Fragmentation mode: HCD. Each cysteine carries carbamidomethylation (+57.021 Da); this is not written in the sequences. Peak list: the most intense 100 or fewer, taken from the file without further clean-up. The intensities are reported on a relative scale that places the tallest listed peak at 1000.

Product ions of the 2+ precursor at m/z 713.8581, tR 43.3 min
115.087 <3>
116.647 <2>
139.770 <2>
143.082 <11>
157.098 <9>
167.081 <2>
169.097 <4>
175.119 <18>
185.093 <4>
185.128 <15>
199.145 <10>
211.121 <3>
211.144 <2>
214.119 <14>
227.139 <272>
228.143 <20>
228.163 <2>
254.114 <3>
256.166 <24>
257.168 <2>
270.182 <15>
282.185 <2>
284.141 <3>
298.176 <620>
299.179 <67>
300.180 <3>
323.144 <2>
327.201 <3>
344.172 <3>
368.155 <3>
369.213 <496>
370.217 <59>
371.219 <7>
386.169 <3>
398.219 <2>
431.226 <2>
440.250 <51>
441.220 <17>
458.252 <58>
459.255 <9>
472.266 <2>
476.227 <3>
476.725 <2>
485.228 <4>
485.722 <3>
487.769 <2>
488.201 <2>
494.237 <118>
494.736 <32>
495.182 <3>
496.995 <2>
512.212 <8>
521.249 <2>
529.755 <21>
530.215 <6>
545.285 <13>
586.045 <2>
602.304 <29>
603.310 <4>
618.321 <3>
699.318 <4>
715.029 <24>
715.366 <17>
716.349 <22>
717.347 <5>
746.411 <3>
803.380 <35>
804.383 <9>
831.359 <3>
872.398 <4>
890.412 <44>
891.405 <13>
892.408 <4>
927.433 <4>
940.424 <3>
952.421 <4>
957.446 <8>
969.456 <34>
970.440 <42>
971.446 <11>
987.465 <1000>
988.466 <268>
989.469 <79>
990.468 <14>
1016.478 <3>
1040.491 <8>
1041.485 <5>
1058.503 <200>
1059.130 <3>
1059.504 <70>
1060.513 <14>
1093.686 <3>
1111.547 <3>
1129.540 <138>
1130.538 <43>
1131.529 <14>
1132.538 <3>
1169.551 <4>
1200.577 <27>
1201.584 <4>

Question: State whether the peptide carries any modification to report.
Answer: Yes. On the peptide: acetylation on the N-terminus.

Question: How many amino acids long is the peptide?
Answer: 14 amino acid residues.

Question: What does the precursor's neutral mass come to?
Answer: 1425.702 Da, the result of (m/z minus 1.00728) times 2.

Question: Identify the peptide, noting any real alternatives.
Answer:
- [+42.0106]-ALAAAPSSNGSPWR, 0.99

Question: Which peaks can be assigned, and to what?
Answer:
y1 +R	175.119
y3 +PW	458.252
y4 +S	545.285
y5 +G	602.304
y6 +N	716.349
y7 +S	803.380
y8 +S	890.412
y9 +P	987.465
y9++	494.237
y10 +A	1058.503
y10++	529.755
y11 +A	1129.540
y12 +A	1200.577
b2 +[+42.0106]-AL	227.139
b3 +A	298.176
b4 +A	369.213
b5 +A	440.250
b11	969.456
y2-NH3	344.172
y3-NH3	441.220
y6-NH3	699.318
y8-H2O	872.398
y9-NH3	970.440
y9-H2O++	485.228
y9-NH3++	485.722
y10-H2O	1040.491
a2	199.145
a3	270.182
AA-CO internal	115.087
AA internal	143.082
PS-CO internal	157.098
PS-H2O internal	167.081
AP internal	169.097
PS internal	185.093
LA internal	185.128
AAA internal	214.119
LAA internal	256.166
PW internal	284.141
LAAA internal	327.201
PSSN internal	386.169
b2 M+1	228.143
LAA internal M+1	257.168
b3 M+1	299.179
b3 M+2	300.180
b4 M+1	370.217
b4 M+2	371.219
y3 M+1	459.255
y9++ M+1	494.736
y5 M+1	603.310
y6 M+1	717.347
y7 M+1	804.383
y9-NH3 M+1	971.446
y9 M+1	988.466
y9 M+2	989.469
y9 M+3	990.468
y10-H2O M+1	1041.485
y10 M+1	1059.504
y10 M+2	1060.513
y11 M+1	1130.538
y12 M+1	1201.584

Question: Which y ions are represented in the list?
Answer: y1, y3, y4, y5, y6, y7, y8, y9, y10, y11 and y12.

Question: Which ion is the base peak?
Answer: The ion observed at m/z 987.465 is y9. It represents the last 9 residues (PSSNGSPWR), charge 1+.

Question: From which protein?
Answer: Large ribosomal subunit protein mL46 (MRPL46, Q9H2W6), residues 33 to 46.

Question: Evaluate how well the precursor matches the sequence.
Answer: By calculation the m/z is 713.8573, which means an error of +1.1 ppm.